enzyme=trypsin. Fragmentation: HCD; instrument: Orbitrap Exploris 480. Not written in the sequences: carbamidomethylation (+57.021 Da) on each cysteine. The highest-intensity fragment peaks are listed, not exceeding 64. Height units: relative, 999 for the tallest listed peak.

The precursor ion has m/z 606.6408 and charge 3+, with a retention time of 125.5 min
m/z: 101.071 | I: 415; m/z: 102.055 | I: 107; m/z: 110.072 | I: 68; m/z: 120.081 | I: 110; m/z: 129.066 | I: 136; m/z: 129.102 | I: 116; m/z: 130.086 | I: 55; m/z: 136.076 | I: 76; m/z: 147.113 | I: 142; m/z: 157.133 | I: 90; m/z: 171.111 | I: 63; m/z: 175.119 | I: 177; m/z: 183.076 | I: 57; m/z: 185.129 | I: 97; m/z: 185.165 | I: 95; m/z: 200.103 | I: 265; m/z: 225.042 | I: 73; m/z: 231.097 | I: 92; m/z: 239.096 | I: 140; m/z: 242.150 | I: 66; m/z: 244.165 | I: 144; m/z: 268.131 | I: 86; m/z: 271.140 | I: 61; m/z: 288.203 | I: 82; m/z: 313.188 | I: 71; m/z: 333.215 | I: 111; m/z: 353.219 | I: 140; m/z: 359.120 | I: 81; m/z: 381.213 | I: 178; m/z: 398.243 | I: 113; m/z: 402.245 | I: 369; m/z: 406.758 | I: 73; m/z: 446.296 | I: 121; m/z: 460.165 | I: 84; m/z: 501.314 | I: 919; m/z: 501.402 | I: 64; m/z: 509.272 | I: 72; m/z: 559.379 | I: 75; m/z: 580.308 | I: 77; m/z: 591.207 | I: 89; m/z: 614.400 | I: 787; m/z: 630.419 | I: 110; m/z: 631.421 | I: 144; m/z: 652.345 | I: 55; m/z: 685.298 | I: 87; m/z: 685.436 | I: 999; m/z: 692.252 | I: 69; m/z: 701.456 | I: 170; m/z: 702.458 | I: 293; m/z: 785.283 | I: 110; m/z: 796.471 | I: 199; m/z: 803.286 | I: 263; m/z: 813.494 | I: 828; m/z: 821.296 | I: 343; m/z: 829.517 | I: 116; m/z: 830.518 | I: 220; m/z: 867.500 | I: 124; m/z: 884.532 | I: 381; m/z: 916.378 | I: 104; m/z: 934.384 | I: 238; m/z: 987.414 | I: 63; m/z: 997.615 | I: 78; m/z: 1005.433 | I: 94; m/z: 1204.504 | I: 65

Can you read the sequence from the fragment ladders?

Charge 3+ and m/z 606.6408 put the neutral mass of the precursor at 1816.901 Da.

y-ion series, C-terminus onward, starting at 19.018 (water plus a proton):
y1 175.119: +156.101 = R
y2 288.203: +113.084 = L/I
y3 402.245: +114.042 = N
y4 501.314: +99.069 = V
y5 614.400: +113.086 = L/I
y6 685.436: +71.036 = A
y7 813.494: +128.058 = Q
y8 884.532: +71.038 = A
y9 997.615: +113.083 = L/I
Last y ion to MH+: 820.29 = a gap that this step does not resolve

b fragments, read from the N-terminus, starting with one proton (1.007):
b? 129.066: +128.059 = a gap (could be Q, or A + G, in either order)
b? 359.120: +230.054 = a mass that would fit D + D
b? 460.165: +101.045 = T
b? 591.207: +131.042 = M
b? 692.252: +101.045 = T
b? 821.296: +129.044 = E
b? 934.384: +113.088 = L/I
b? 1204.504: +270.120 = a gap that this step does not resolve

So far the sequence reads <gap 128.059><gap 230.054>TMTELAQALVNLR, with masses in place of the unread parts. Leu and Ile weigh the same, so both are written L.

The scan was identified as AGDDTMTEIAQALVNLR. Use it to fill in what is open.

128.059: AG, 128.059 by calculation
230.054: DD, 230.054 by calculation
The peptide's calculated mass is 1816.899 Da.

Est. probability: 0.99
Annotated peaks: 101.07 -> a(2), 102.06 -> imm. E, 129.07 -> b(2), 157.13 -> int(IA-CO), 175.12 -> y(1), 185.13 -> int(IA), 200.10 -> int(AQ), 231.10 -> int(TE), 271.14 -> int(AQA), 288.20 -> y(2), 313.19 -> int(IAQ), 359.12 -> b(4), 402.25 -> y(3), 460.17 -> b(5), 501.31 -> y(4), 591.21 -> b(6), 614.40 -> y(5), 685.44 -> y(6), 692.25 -> b(7), 796.47 -> y(7)-NH3, 803.29 -> b(8)-H2O, 813.49 -> y(7), 821.30 -> b(8), 867.50 -> y(8)-NH3, 884.53 -> y(8), 916.38 -> b(9)-H2O, 934.38 -> b(9), 987.41 -> b(10)-H2O, 997.62 -> y(9), 1204.50 -> b(12)